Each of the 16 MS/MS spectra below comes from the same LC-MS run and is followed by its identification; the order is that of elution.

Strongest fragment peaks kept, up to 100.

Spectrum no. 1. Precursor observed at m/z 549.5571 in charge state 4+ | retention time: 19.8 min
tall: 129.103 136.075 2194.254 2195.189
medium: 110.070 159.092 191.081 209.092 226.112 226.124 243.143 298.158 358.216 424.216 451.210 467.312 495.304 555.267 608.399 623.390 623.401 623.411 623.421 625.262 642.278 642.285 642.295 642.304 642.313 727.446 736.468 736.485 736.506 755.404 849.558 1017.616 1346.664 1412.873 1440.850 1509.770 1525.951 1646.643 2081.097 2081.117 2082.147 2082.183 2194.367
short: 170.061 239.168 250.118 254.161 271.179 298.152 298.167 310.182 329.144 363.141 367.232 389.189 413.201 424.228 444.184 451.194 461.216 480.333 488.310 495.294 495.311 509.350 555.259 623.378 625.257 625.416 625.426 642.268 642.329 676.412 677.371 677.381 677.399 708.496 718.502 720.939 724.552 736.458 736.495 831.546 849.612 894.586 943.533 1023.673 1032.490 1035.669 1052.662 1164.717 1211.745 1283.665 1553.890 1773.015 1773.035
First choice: IPRLQKIWKNYLSMNKY
Confidence: 99%
Other contenders: n/a
Peaks accounted for: imm Y = 136.075, b6 = 736.485, a11 = 1412.873, y5 = 642.295, y16 = 2082.147, a12 = 1525.951, b11 = 1440.850, b7 = 849.558, imm W = 159.092, y5-NH3 = 625.262, y10 = 1346.664, y3 = 424.216, b8-H2O = 1017.616, internal PRLQK = 623.401, b5 = 608.399, y7-NH3++ = 451.210, y6 = 755.404, internal PRLQ = 495.304, internal SMNK = 461.216, b7-H2O = 831.546, y2 = 310.182, b11++ = 720.939, y4 = 555.259, a6 = 708.496, b12 = 1553.890, b8 = 1035.669, b15++ = 943.533, b6-H2O = 718.502, b3 = 367.232, y8 = 1032.490, b4 = 480.333

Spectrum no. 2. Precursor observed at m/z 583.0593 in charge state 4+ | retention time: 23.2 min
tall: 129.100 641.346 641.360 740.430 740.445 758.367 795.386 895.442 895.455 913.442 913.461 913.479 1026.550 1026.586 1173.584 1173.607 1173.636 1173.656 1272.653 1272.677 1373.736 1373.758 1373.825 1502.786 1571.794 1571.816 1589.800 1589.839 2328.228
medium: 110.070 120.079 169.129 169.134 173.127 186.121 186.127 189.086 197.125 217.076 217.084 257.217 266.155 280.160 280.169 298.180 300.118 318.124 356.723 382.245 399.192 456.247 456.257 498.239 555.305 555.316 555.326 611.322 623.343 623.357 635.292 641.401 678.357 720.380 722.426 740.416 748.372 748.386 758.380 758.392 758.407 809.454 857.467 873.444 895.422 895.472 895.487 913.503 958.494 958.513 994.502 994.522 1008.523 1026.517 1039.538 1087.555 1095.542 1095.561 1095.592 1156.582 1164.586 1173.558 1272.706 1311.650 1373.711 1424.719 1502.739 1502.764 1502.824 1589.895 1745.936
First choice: GKPVTTGVSETVFLPREDHLF
Confidence: 99%
Other contenders: n/a
Peaks accounted for: y9 = 1173.607, y13 = 1589.800, y7 = 913.461, y8 = 1026.550, b7 = 641.360, y10 = 1272.677, b8 = 740.430, y7-H2O = 895.442, y13++ = 795.386, y13-H2O = 1571.794, y11 = 1373.711, y12 = 1502.764, imm H = 110.070, internal PVT = 298.180, internal PVTTG = 456.247, internal PREDH = 635.292, imm F = 120.079, internal SET-H2O = 300.118, internal PVTTGV = 555.316, b9-H2O = 809.454, internal SET = 318.124, y15++ = 873.444, b7-H2O = 623.357, b8-H2O = 722.426, b4 = 382.245, y8-H2O = 1008.523, b2 = 186.121, internal PREDHL = 748.372, internal PVT-H2O = 280.169, b11-H2O = 1039.538, y11-H2O++ = 678.357, b3-NH3 = 266.155

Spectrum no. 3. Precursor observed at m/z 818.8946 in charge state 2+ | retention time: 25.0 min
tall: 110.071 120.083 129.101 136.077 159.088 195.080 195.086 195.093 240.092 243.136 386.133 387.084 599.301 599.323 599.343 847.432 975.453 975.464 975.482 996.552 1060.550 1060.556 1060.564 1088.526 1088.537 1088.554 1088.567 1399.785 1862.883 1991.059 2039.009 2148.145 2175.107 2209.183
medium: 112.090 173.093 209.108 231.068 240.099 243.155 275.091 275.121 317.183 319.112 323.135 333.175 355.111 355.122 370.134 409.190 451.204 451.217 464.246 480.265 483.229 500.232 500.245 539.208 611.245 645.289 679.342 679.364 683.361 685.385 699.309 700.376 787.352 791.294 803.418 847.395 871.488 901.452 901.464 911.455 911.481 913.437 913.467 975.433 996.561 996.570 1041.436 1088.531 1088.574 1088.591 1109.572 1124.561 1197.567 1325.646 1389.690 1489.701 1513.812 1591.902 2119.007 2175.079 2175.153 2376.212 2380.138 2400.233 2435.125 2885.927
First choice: DDRLVTM(+15.99)QIWDTAG
Confidence: 90%
Other contenders: n/a
Peaks accounted for: b5 = 599.323, b9 = 1088.537, b8 = 975.453, a9 = 1060.550, b7 = 847.395, b4 = 500.245, b11-CH4SO = 1325.646, b3-NH3 = 370.134, b6 = 700.376, b8-CH4SO = 911.455, imm R-NH3 = 112.090, b11 = 1389.690, b4-NH3 = 483.229, b6-NH3 = 683.361, b2 = 231.068

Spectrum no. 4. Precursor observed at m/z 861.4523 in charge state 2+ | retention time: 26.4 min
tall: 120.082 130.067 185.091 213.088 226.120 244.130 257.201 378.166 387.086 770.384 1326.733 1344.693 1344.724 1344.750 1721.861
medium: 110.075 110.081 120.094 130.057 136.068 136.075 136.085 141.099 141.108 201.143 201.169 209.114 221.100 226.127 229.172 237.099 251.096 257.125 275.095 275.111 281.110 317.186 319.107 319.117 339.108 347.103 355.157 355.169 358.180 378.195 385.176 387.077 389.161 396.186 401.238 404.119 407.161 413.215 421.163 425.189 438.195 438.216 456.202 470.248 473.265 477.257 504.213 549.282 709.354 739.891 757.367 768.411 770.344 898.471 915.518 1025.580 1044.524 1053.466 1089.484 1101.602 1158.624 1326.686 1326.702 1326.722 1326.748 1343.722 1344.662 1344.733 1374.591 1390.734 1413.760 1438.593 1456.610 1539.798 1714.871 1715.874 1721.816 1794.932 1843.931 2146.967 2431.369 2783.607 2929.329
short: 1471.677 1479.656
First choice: KDPQETAKLFSVPDF
Confidence: 90%
Other contenders: n/a
Peaks accounted for: y3 = 378.166, imm F = 120.082, b2-H2O = 226.120, b12 = 1344.724, b2 = 244.130, b7 = 770.384, b10 = 1158.624, b14-NH3 = 1539.798, b12-H2O = 1326.702, internal PQE = 355.169, y13++ = 739.891, y2 = 281.110, b8 = 898.471

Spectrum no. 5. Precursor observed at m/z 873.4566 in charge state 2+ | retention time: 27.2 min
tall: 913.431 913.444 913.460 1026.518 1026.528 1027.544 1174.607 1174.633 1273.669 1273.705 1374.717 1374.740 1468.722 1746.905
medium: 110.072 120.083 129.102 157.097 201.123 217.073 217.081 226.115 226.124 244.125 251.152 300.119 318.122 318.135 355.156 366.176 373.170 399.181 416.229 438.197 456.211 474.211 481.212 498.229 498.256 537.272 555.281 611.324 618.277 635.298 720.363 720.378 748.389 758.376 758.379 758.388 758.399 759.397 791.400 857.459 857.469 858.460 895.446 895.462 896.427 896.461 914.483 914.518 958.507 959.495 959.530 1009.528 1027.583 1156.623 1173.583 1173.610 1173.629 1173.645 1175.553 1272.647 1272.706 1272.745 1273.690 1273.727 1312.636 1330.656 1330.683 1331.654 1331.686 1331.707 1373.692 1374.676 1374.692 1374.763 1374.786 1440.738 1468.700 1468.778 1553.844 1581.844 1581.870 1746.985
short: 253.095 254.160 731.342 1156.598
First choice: GVSETVFLPREDHLF
Confidence: 99%
Other contenders: n/a
Peaks accounted for: y7 = 913.460, y8 = 1026.528, y8 iso1 = 1027.544, y9 = 1173.610, a2 = 129.102, internal PRED = 498.229, y10 = 1272.647, b5-H2O = 456.211, b6-H2O = 555.281, y7-H2O = 895.446, b2 = 157.097, imm H = 110.072, y7-NH3 = 896.427, b12 = 1330.656, b3-H2O = 226.115, b3 = 244.125, b4-H2O = 355.156, internal DHL = 366.176, b12-H2O = 1312.636, b5 = 474.211, y7-H2O iso1 = 896.461, b7 = 720.363, imm F = 120.083, y3 = 416.229, y8-NH3 = 1009.528, y11 = 1373.692, y11 iso1 = 1374.676, b4 = 373.170, y9-NH3 = 1156.598

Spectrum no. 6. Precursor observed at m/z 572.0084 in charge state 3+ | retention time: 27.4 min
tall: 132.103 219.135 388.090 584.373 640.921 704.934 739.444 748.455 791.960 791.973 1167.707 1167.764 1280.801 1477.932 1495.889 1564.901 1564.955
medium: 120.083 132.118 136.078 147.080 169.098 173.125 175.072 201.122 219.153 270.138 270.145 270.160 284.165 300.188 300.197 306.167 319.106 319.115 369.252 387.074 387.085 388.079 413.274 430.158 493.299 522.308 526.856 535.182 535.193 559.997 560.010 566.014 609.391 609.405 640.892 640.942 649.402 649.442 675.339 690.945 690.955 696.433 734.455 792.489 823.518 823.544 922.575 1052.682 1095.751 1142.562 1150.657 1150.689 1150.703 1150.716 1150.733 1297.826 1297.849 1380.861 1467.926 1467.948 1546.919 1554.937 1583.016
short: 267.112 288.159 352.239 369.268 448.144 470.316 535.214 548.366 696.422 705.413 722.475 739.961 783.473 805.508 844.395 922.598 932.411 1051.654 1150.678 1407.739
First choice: VLRLTRTVLDLQSSL
Confidence: 99%
Other contenders: n/a
Peaks accounted for: b10 = 1167.707, b10++ = 584.373, b12++ = 704.934, b13++ = 748.455, b13 = 1495.889, b14-H2O = 1564.901, b11 = 1280.801, y2 = 219.135, b14++ = 791.973, b13-H2O++ = 739.444, y1 = 132.103, b13-H2O = 1477.932, y3 = 306.167, a13 = 1467.926, y2-H2O = 201.122, b10-NH3 = 1150.689, b11++ = 640.892, b7-NH3 = 823.518, p-H2O+++ = 566.014, b9++ = 526.856, internal SS-CO = 147.080, b8-NH3 = 922.575, internal SS = 175.072, b9 = 1052.682, b14-NH3++ = 783.473, b13-NH3++ = 739.961, b12-NH3++ = 696.422, b8++ = 470.316, y3-H2O = 288.159, b3-NH3 = 352.239, b3 = 369.268, b6-NH3 = 722.475

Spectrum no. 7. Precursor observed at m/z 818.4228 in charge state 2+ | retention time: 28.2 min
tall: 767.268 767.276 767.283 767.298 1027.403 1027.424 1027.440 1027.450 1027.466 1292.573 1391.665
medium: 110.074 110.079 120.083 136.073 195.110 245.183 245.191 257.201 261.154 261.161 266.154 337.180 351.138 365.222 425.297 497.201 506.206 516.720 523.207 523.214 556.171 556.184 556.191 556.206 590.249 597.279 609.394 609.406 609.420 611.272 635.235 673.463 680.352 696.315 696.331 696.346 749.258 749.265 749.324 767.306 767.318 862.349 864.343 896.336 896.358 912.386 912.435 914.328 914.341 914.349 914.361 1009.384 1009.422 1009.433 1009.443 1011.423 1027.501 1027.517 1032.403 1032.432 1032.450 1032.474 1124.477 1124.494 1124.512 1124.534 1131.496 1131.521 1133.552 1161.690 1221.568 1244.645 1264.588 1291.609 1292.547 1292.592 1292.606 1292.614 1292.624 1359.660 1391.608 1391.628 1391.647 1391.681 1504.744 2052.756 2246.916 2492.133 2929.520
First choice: IFPNHACEDPPAVLL
Confidence: 99%
Other contenders: n/a
Peaks accounted for: b9 = 1027.424, b12 = 1292.573, b13++ = 696.331, b10 = 1124.477, y2 = 245.183, b13 = 1391.647, b11 = 1221.568, internal PPA = 266.154, a12 = 1264.588, b2 = 261.161, internal PPAV = 365.222, b9-H2O = 1009.422, b6 = 680.352, imm F = 120.083, imm H = 110.074, y6 = 609.394, b8 = 912.386, b14 = 1504.744, internal PNHAC = 523.207, y10 = 1027.517, b11++ = 611.272

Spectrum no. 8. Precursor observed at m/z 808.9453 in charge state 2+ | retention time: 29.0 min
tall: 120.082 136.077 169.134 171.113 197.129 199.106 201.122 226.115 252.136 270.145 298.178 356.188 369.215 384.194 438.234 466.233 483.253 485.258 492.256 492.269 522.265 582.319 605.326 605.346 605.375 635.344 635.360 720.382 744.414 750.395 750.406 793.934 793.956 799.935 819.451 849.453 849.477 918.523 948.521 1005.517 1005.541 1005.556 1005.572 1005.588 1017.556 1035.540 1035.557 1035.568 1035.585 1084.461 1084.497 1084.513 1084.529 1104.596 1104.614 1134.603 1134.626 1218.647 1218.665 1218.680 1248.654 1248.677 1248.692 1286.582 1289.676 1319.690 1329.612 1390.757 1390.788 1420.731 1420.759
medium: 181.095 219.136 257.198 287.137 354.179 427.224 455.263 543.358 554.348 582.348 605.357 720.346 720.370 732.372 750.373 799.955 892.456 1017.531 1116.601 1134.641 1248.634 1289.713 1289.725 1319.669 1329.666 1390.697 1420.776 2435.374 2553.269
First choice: PVTAGGVANIFDLLET
Confidence: 90%
Other contenders: n/a
Peaks accounted for: b6 = 483.253, y9 = 1035.540, b2 = 197.129, b3 = 298.178, p-H2O++ = 799.935, y12 = 1248.654, b8-H2O = 635.344, y13 = 1319.690, y14 = 1420.731, imm F = 120.082, b7 = 582.319, a2 = 169.134, b4 = 369.215, y10 = 1134.603, a6 = 455.263, y10-H2O = 1116.601, b9-NH3 = 750.373, y9-H2O = 1017.531

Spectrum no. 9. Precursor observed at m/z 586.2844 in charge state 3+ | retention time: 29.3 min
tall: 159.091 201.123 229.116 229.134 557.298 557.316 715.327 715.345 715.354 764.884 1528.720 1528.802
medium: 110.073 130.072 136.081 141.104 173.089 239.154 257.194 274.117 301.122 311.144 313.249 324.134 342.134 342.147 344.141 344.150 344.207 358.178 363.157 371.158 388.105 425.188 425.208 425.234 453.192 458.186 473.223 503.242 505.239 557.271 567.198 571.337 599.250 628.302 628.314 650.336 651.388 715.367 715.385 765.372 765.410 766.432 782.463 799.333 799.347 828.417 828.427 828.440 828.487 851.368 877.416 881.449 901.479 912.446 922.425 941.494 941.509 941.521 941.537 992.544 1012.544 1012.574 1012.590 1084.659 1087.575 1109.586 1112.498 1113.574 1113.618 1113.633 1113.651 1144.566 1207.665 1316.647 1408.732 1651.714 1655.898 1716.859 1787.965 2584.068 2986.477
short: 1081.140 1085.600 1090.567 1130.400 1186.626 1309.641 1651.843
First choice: DLDNWTALISASKEGH
Confidence: 99%
Other contenders: n/a
Peaks accounted for: a2 = 201.123, imm W = 159.091, y14++ = 764.884, y7 = 715.345, b2 = 229.116, y14 = 1528.720, y11++ = 557.298, y10 = 1012.544, y8 = 828.417, y3 = 342.147, y9 = 941.509, y12++ = 650.336, y6 = 628.302, y5 = 557.271, imm H = 110.073, y7++ = 358.178, b3 = 344.141, b4 = 458.186, b7-NH3 = 799.333, y3-H2O = 324.134, b10-NH3 = 1112.498, y4-NH3 = 453.192, y11 = 1113.574, b8-NH3 = 912.446

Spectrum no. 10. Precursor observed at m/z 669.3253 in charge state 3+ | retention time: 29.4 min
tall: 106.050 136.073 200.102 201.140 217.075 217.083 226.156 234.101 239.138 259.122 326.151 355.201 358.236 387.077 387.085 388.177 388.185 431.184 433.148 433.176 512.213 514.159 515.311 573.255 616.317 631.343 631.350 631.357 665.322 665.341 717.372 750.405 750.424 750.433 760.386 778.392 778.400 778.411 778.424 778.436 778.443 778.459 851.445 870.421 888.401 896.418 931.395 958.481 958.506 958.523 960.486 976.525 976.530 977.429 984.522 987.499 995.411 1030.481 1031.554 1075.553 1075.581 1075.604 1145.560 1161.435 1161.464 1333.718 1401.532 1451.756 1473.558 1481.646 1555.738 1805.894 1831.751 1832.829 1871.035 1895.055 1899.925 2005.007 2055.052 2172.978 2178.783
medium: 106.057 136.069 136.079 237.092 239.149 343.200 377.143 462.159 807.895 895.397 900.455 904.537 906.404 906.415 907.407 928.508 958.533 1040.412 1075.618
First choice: FPKEYIPTVFDNYSAQS
Confidence: 99%
Other contenders: n/a
Peaks accounted for: imm Y = 136.073, b6 = 778.411, a6 = 750.424, b14++ = 851.445, b6-H2O = 760.386, y2-NH3 = 217.083, b12-H2O++ = 717.372, y1 = 106.050, b5 = 665.322, y2 = 234.101, b12 = 1451.756, b8 = 976.525, b8-H2O = 958.506, b3-H2O = 355.201, y8 = 931.395, y9 = 1030.481, b9 = 1075.581, b13++ = 807.895

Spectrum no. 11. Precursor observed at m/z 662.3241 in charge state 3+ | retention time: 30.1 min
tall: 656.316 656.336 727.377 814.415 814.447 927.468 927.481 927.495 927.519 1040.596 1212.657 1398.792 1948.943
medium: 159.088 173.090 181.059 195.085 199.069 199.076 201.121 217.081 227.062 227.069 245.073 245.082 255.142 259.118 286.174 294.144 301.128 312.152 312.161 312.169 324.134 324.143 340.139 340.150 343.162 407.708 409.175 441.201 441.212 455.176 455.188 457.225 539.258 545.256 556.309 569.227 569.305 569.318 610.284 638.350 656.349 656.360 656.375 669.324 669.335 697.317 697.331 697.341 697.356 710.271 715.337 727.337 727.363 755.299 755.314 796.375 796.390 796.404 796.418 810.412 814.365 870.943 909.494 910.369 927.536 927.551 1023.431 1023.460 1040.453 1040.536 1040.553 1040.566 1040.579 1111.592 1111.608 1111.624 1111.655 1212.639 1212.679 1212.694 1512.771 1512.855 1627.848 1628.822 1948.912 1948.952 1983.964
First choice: EDLDNWTALISASKEGHV
Confidence: 99%
Other contenders: n/a
Peaks accounted for: y8 = 814.415, y9 = 927.495, y12 = 1212.657, y6 = 656.336, y7 = 727.377, p-H2O+++ = 656.316, y14 = 1512.771, y5 = 569.305, y11 = 1111.608, b4-H2O = 455.176, y4 = 441.212, y2 = 255.142, b2-H2O = 227.069, b3-H2O = 340.150, b2 = 245.073, b6-H2O = 755.299, y3 = 312.169, y16++ = 870.943, y8-H2O = 796.390, y10 = 1040.579, b5-H2O = 569.227, y11++ = 556.309, y9-H2O = 909.494, internal IS = 201.121, y15 = 1627.848, internal TAL = 286.174, internal GH = 195.085, internal TA = 173.090, internal NW = 301.128, internal LDN = 343.162, internal EGH = 324.134, a2 = 217.081, b9-H2O = 1040.453, y8++ = 407.708

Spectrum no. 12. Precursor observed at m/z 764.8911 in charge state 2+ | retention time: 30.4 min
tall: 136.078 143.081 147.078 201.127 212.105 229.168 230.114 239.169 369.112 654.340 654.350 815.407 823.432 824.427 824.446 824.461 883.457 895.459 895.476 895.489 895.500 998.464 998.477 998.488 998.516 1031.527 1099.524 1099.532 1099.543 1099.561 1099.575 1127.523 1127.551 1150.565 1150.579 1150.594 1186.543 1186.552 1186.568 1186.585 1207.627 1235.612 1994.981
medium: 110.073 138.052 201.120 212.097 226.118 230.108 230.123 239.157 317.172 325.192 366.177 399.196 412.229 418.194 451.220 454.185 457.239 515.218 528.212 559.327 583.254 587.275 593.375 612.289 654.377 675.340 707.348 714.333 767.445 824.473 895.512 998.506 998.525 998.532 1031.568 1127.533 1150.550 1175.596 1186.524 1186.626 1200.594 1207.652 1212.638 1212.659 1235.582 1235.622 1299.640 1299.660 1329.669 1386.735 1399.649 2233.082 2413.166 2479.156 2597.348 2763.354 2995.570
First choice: AASLSTCAGLRGFFQ
Confidence: 99%
Other contenders: n/a
Peaks accounted for: y11 = 1186.568, y9 = 998.488, y10 = 1099.532, y7 = 824.446, b3-H2O = 212.105, b11 = 1031.527, y8 = 895.476, b3 = 230.114, y1 = 147.078, b2 = 143.081, a13 = 1207.627, y5 = 654.340, b13 = 1235.622, b4-H2O = 325.192, b5-H2O = 412.229, y12 = 1299.660

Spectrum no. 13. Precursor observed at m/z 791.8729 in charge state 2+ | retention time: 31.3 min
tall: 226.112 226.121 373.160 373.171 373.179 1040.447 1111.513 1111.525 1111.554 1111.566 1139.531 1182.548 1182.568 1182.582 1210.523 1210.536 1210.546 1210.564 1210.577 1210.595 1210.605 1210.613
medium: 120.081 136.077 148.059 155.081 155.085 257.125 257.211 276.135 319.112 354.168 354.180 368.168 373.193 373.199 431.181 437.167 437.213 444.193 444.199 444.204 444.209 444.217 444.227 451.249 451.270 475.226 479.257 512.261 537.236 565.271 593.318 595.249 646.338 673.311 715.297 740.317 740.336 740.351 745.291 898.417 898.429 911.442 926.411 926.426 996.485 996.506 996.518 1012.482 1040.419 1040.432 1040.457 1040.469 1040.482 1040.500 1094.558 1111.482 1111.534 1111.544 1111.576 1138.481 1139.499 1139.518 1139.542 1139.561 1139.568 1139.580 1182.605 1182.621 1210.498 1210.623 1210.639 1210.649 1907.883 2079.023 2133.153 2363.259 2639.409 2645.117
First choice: DSRSFFWNVAPGAE
Confidence: 90%
Other contenders: n/a
Peaks accounted for: y4 = 373.171, b10 = 1210.564, a10 = 1182.568, b9 = 1139.531, b8 = 1040.457, b7 = 926.411, b6 = 740.336, a9 = 1111.534, a7 = 898.417, y5 = 444.209, y1 = 148.059, imm F = 120.081

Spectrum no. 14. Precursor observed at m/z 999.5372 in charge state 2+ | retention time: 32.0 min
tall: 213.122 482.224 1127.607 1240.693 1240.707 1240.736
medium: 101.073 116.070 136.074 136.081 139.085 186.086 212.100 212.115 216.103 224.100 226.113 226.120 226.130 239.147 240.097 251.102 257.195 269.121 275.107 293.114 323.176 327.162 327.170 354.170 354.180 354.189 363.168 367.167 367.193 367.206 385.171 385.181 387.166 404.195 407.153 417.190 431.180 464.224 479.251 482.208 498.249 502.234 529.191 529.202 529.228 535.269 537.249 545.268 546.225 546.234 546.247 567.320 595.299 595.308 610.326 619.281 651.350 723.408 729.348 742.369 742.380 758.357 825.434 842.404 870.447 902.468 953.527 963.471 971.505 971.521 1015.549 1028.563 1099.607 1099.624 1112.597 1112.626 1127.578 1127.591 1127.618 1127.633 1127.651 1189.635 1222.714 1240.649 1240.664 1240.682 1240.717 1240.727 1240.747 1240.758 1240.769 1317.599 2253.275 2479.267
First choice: KPPTADLFTGVLPNGYNPP
Confidence: 99%
Other contenders: n/a
Peaks accounted for: y2 = 213.122, b12 = 1240.693, b11 = 1127.607, internal PPTAD = 482.224, internal PNGYN = 546.234, imm Y = 136.074, internal PNG = 269.121, y1 = 116.070, b9 = 971.521, internal PPTADL = 595.308, b7 = 723.408, internal PTAD = 385.171, internal PPTA = 367.193, y7 = 758.357, b10 = 1028.563, b9-H2O = 953.527, internal PTADL = 498.249, b6 = 610.326, b8 = 870.447, b12-H2O = 1222.714, a11 = 1099.624, y3 = 327.170

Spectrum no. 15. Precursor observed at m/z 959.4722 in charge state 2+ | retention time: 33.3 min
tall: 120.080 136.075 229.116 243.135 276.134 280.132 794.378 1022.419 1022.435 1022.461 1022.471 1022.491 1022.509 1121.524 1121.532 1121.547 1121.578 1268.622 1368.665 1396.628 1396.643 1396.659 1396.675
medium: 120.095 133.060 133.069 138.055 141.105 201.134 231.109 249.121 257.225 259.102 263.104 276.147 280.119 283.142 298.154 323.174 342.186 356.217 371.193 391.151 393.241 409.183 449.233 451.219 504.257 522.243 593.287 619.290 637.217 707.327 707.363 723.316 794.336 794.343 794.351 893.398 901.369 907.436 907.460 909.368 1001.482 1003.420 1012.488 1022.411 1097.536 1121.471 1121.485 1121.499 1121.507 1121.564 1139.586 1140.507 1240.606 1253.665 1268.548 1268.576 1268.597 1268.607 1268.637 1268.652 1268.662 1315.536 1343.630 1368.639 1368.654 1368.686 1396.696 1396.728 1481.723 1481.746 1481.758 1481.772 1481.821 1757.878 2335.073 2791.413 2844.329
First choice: LDANRSSYDVFQLEFN
Confidence: 99%
Other contenders: n/a
Peaks accounted for: b9 = 1022.461, imm F = 120.080, b10 = 1121.524, y2 = 280.132, b12 = 1396.643, imm Y = 136.075, b2 = 229.116, y1 = 133.060, y2-NH3 = 263.104, internal QLE = 371.193, a11 = 1240.606, y4-H2O = 504.257, b8 = 907.436, b15++ = 893.398, a12 = 1368.654, y3 = 409.183, b11 = 1268.597, y4 = 522.243, y3-H2O = 391.151, internal ANR = 342.186

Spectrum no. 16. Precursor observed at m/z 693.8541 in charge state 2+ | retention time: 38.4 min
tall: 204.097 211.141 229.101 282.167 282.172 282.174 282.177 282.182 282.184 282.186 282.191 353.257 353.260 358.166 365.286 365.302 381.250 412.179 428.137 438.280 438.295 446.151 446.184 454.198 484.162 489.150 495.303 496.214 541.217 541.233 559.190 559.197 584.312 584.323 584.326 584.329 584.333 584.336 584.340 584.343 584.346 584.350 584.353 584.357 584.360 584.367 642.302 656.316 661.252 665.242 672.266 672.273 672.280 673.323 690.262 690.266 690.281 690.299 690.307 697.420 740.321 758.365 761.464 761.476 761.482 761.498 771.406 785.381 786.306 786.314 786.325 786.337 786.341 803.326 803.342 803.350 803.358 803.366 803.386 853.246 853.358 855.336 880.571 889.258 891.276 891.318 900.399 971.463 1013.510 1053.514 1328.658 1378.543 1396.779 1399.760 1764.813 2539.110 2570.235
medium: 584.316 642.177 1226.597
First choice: DENSMLIPIAVGGA
Confidence: 90%
Other contenders: n/a
Peaks accounted for: b7-NH3 = 786.337, y7 = 584.340, b6 = 690.281, y3 = 204.097, b4-H2O = 428.137, b5-H2O = 559.190, b4 = 446.151, b8 = 900.399, b7 = 803.358, b6-H2O = 672.266, y8 = 697.420, b9 = 1013.510

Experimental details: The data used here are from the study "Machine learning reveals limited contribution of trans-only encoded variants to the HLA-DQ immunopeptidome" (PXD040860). The sample originates from Homo sapiens. Recorded for this sample: run type: fraction series; strain: IHW09060; material: HLA-homozygous B lymphoblastoid cells; medium: RPMI with 15% fetal bovine serum and sodium pyruvate; extract: HLA-DQ-bound peptides (SPVL3 antibody affinity eluate); fraction: RP-HPLC fraction 24. Data were acquired on peptides that had not been treated with a protease. Acquisition was done on TripleTOF 5600.